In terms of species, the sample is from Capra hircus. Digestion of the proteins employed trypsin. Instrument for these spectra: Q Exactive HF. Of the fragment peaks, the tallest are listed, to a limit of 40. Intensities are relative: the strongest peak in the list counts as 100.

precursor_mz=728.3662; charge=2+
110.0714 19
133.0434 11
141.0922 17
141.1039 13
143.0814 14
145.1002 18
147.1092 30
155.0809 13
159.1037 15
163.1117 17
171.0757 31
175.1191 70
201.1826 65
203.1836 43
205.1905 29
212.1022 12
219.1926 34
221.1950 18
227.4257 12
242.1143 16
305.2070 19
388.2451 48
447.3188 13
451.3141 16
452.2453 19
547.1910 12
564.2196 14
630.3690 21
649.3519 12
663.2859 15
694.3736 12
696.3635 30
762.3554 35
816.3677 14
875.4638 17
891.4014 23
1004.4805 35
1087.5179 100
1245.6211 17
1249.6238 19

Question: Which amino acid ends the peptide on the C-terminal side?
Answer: Arginine [R].

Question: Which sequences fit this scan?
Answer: [+304.2054]-M[+15.9949]IEVVC[+57.0215]NDR - 99%

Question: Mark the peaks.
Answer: y1 175.1191; y4 564.2196; y5 663.2859; y6 762.3554; y7 891.4014; y8 1004.4805; b1 452.2453; b3 694.3736; y4-NH3 547.1910; p-CH4SO 2+ 696.3635; immonium C(cam) 133.0434

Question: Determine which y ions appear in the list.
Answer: y1, y4, y5, y6, y7 and y8.